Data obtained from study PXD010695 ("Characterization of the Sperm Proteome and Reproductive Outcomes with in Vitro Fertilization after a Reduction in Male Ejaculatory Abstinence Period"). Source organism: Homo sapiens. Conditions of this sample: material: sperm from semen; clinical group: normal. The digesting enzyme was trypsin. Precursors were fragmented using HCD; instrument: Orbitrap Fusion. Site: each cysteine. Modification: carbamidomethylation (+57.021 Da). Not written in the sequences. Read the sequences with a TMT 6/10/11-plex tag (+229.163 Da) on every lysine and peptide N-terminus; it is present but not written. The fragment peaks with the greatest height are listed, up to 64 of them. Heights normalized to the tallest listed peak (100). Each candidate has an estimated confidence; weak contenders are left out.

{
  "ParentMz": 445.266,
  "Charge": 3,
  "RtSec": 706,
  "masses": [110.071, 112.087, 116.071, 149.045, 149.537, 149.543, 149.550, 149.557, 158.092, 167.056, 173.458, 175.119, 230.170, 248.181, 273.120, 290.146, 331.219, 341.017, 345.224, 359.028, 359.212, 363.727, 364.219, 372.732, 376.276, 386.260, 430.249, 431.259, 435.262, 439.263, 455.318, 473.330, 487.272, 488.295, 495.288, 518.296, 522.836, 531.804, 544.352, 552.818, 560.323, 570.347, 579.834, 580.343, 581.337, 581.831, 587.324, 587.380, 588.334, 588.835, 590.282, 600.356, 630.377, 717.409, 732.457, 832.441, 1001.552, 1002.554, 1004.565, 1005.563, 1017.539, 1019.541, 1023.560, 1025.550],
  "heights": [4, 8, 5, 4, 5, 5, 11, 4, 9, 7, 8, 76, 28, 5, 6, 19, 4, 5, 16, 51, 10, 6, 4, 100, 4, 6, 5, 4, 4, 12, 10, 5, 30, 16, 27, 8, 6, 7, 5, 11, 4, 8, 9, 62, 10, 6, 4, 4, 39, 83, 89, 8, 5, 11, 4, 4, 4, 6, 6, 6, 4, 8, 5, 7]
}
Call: EAGISKDR (almost certain)
PTMs: only the fixed ones
Elemental formula: C51[13C]8H102N14[15N]2O18
Explained intensity: 33%
Backbone bonds with an ion: 6 of 7
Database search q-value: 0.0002
Measured neutral mass: 1332.776 Da
Residues the ladder does not order: S5-K6
Fragment assignments:
112.087 → Imm-R-NH3
158.092 → y(1)-NH3
175.119 → y(1)
230.170 → intact tag
273.120 → y(2)-NH3
290.146 → y(2)
331.219 → a(1)
359.212 → b(1)
430.249 → b(2)
439.263 → p-H2O^3
487.272 → b(3)
488.295 → y(7)^2
560.323 → internal-SKD
580.343 → b(7)^2
600.356 → b(4)
630.377 → y(3)-NH3
717.409 → y(4)-NH3